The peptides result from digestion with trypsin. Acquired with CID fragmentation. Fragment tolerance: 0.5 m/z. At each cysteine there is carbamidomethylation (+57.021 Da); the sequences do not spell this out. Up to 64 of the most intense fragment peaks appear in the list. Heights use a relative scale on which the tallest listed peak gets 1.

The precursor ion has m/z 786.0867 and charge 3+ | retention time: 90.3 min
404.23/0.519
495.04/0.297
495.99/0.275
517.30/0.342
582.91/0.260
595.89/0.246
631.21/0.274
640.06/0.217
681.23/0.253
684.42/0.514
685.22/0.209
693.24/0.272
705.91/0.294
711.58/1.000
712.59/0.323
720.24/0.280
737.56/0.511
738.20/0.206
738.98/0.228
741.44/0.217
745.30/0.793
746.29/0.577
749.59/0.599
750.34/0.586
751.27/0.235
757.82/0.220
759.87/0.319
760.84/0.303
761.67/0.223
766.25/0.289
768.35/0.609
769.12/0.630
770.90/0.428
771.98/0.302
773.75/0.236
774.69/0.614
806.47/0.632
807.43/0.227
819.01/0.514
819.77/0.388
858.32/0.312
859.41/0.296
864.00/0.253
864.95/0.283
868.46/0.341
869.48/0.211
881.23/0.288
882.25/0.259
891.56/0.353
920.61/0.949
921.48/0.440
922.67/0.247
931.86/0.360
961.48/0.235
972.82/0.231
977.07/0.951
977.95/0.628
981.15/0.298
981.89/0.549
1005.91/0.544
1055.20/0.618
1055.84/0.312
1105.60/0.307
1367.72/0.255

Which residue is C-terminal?
Lysine [K].

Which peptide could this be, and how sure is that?
(pyro)-QIPIDAVFQKDEMIDIIGVTK (very high, 99%)

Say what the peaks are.
404.23	y4
517.30	y5
681.23	y12++
684.42	b12++
711.58	y19+++
720.24	b7
745.30	y7 or y13++
750.34	b13++
806.47	b14++
819.01	y14++
858.32	y8
864.00	b15++
868.46	y15++
920.61	b16++
961.48	y17++
977.07	b17++
1005.91	b18++
1055.20	b19++
1105.60	b20++
1367.72	b12

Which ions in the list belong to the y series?
y4, y5, y8, y12, y14, y15, y17 and y19.

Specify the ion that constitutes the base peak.
Identity of m/z 711.58: y19+++ - the last 19 residues (PIDAVFQKDEMIDIIGVTK), charge 3+.

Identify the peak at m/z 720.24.
Assignment for m/z 720.24: b7, i.e. the first 7 residues (QIPIDAV), charge 1+.

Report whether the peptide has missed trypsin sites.
The enzyme failed to cut after K10, giving a count of 1.